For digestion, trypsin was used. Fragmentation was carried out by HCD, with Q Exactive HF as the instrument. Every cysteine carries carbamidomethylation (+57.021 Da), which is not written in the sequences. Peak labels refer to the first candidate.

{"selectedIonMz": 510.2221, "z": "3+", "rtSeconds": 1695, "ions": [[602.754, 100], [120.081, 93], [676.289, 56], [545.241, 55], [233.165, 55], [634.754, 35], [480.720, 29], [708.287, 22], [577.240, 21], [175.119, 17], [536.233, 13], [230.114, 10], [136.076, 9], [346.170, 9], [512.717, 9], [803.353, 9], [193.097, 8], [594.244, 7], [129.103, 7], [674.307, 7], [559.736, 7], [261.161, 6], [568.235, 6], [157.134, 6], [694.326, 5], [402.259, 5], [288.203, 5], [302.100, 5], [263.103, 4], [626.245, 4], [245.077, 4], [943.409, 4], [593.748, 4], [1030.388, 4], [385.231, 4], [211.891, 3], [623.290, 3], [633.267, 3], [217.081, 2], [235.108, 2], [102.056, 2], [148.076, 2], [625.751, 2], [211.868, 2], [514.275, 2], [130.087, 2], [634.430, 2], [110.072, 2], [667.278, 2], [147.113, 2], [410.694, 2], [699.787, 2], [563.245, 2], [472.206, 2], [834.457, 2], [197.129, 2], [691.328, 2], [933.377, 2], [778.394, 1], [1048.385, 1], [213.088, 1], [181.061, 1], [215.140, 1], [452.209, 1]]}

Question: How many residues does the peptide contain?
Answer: It has 12 residues.

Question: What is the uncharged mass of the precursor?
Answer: 1527.644 Da; that is (m/z − 1.00728) times 3.

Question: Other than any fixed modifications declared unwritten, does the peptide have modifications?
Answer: Yes; oxidation on M6.

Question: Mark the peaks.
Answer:
| m/z | ion |
|---|---|
| 175.119 | y(1) |
| 402.259 | y(3) |
| 691.328 | y(5) |
| 346.170 | y(5)++ |
| 410.694 | y(6)++ |
| 512.717 | y(8)++ |
| 577.240 | y(9)++ |
| 634.754 | y(10)++ |
| 708.287 | y(11)++ |
| 261.161 | b(2) |
| 385.231 | y(3)-NH3 |
| 514.275 | y(4)-NH3 |
| 674.307 | y(5)-NH3 |
| 803.353 | y(6)-NH3 |
| 480.720 | y(8)-CH4SO++ |
| 545.241 | y(9)-CH4SO++ |
| 568.235 | y(9)-H2O++ |
| 602.754 | y(10)-CH4SO++ |
| 625.751 | y(10)-H2O++ |
| 626.245 | y(10)-NH3++ |
| 676.289 | y(11)-CH4SO++ |
| 233.165 | a(2) |
| 217.081 | internal DE-CO |
| 235.108 | internal FD-CO |
| 245.077 | internal DE |
| 263.103 | internal FD |
| 302.100 | internal DEG |
| 102.056 | imm(E) |
| 120.081 | imm(F) |

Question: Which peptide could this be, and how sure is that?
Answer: LFDEGM[Oxidation]ECEARR (confidence 99%)

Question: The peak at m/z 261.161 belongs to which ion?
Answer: m/z 261.161 is due to b(2), that is, the first 2 residues (LF), charge 1+.

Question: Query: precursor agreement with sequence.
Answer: From the calculated m/z, 510.2221, an error of -0.1 ppm follows.

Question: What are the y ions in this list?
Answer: y1, y3, y5, y6, y8, y9, y10 and y11.